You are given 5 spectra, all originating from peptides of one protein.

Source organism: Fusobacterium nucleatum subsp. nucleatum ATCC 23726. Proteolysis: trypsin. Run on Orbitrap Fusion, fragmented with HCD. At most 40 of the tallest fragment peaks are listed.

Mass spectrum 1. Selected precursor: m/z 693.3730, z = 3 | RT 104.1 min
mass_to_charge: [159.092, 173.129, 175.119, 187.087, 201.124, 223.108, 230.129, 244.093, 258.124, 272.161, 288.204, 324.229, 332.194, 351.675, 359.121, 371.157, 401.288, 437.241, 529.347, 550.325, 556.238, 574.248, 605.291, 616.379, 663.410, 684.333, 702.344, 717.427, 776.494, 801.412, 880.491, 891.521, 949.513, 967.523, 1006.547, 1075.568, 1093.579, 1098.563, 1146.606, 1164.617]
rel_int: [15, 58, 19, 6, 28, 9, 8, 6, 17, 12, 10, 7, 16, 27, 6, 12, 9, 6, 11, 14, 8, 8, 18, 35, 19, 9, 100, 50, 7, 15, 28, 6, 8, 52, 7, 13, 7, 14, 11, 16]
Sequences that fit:
  LPEPLILDDSAIVPGTDGQK, probability 0.99
Peaks accounted for: y3 +GQK (332.194), y6 +GTD (605.291), y7 +P (702.344), y7++ (351.675), y8 +V (801.412), b4 (437.241), b5 +L (550.325), b6 +I (663.410), b7 +L (776.494), b8 +D (891.521), b9 +D (1006.547), b10 +S (1093.579), b11 +A (1164.617), y7-H2O (684.333), y10-H2O (967.523), b10-H2O (1075.568), b11-H2O (1146.606), int(PLI) (324.229), int(PGTD) (371.157), int(PGTDGQ) (556.238)
Likely interfering peptide: TVAWYDNEMSYTSQLIR [z=3] - y1 (175.119), b2 (201.124), b3 (272.161), y2 (288.204), y3 (401.288), y4 (529.347), y5 (616.379), y6 (717.427), y7 (880.491), y9 (1098.563)

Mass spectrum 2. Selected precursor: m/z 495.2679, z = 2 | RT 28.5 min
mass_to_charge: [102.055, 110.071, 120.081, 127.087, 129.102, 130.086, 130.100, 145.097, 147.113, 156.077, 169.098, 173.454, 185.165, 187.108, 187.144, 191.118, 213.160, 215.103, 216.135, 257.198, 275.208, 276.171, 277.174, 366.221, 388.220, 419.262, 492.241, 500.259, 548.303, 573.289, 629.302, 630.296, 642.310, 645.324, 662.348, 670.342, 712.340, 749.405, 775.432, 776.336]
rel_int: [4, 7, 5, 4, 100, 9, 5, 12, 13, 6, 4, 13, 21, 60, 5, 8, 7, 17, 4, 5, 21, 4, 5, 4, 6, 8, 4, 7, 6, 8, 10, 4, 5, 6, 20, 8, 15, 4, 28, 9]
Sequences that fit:
  DVLNEGSKK, probability 0.99
Peaks accounted for: y1 +K (147.113), y2 +K (275.208), y4 +GS (419.262), y5 +E (548.303), y6 +N (662.348), y7 +L (775.432), y7++ (388.220), b2 +DV (215.103), y1-H2O (129.102), y1-NH3 (130.086), y2-H2O (257.198), y6-NH3 (645.324), a2 (187.108), immonium E (102.055)

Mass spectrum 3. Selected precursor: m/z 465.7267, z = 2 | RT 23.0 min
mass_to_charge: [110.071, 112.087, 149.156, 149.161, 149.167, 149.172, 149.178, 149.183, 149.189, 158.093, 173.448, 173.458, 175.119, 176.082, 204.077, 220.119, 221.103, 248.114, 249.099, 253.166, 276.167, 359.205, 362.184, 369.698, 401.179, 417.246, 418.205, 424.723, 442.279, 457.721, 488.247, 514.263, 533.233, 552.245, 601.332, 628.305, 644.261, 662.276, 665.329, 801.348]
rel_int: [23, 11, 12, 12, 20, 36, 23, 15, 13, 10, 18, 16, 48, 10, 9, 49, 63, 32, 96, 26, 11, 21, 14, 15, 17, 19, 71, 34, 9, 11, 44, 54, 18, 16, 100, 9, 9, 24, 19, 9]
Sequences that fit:
  QHLEM(ox)TR, probability 0.99
Peaks accounted for: y1 +R (175.119), y2 +T (276.167), y4 +EM(ox) (552.245), y5 +L (665.329), y1-NH3 (158.093), y3-CH4SO (359.205), y4-CH4SO (488.247), y5-CH4SO (601.332), b2-H2O (248.114), b2-NH3 (249.099), b3-NH3 (362.184), immonium H (110.071), immonium R-NH3 (112.087)

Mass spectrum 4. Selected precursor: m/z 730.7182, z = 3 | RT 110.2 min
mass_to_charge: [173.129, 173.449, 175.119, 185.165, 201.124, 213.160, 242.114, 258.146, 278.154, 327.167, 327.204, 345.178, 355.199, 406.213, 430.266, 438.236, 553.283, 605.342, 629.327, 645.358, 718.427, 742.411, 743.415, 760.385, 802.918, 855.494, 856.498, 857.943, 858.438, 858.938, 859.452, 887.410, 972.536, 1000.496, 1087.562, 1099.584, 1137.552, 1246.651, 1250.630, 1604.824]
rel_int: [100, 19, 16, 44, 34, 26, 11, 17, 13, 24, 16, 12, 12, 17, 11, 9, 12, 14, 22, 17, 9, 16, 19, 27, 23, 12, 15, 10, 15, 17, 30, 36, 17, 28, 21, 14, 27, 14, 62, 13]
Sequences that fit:
  SLSGIQPSGILHIGNYFGAMK, probability 0.99
Peaks accounted for: y2 +MK (278.154), y4 +GA (406.213), y5 +F (553.283), y8 +GNY (887.410), y9 +I (1000.496), y10 +H (1137.552), y11 +L (1250.630), y15 (1604.824), y15++ (802.918), b2 +SL (201.124), b4 +SG (345.178), y16-H2O++ (857.943), y16-NH3++ (858.438), b4-H2O (327.167), a2 (173.129), int(PSG) (242.114), int(LSG) (258.146), int(PSGI) (355.199), int(PSGILH) (605.342), y16-NH3++ M+1 (858.938)

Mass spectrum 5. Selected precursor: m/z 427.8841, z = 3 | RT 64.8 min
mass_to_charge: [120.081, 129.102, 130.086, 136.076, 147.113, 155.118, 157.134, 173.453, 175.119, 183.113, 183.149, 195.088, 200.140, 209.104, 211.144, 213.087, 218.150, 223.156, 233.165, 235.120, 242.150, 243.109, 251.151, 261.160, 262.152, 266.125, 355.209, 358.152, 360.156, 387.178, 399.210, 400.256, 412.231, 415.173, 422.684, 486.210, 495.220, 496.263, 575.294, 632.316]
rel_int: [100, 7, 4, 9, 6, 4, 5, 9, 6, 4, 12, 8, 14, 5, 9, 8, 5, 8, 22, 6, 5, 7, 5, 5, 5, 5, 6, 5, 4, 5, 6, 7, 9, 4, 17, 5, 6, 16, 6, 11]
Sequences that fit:
  FLAGNFGYGHAK, probability 0.99
Peaks accounted for: y1 +K (147.113), y2 +A (218.150), y3 +H (355.209), y4 +G (412.231), y5 +Y (575.294), y6 +G (632.316), b2 +FL (261.160), y1-H2O (129.102), y1-NH3 (130.086), y2-H2O (200.140), a2 (233.165), int(GH) (195.088), int(HA) (209.104), int(LAG) (242.150), int(AGN) (243.109), int(GHA) (266.125), int(YGH) (358.152), int(GYGH) (415.173), immonium F (120.081), immonium Y (136.076)

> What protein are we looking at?
Tryptophan--tRNA ligase (trpS, Q8RGA3).

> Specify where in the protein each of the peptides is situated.
SLSGIQPSGILHIGNYFGAMK (4-24), QHLEMTR (149-155), LPEPLILDDSAIVPGTDGQK (172-191), FLAGNFGYGHAK (253-264), DVLNEGSKK (294-302).

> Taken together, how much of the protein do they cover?
Coverage = 69/325 residues = 21%.